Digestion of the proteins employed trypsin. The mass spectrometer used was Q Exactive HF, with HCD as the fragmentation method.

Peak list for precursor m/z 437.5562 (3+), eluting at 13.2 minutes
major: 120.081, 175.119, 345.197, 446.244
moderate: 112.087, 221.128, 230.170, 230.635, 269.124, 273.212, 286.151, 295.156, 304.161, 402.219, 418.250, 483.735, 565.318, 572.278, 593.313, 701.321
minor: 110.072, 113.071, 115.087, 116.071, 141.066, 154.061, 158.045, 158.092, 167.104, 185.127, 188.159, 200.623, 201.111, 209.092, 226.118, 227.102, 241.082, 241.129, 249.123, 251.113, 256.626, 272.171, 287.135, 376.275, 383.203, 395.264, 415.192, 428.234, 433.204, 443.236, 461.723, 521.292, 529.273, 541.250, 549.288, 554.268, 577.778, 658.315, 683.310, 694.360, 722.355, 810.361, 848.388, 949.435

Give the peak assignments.
175.12 y1
304.16 y2
230.64 y3 2+
295.16 y4 2+
483.74 y7 2+
345.20 b1
446.24 b2
593.31 b3
722.36 b4
158.09 y1-NH3
286.15 y2-H2O
287.14 y2-NH3
443.24 y3-NH3
572.28 y4-NH3
701.32 y5-NH3
848.39 y6-NH3
949.44 y7-NH3
428.23 b2-H2O
418.25 a2
565.32 a3
694.36 a4
221.13 int(TF-CO)
249.12 int(TF)
415.19 int(EER)
112.09 immonium R-NH3
120.08 immonium F
230.17 cleaved tag

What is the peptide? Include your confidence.
1. (+229.16)-DTFEERER 0.99

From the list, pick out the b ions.
b1, b2, b3 and b4.

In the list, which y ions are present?
y1, y2, y3, y4 and y7.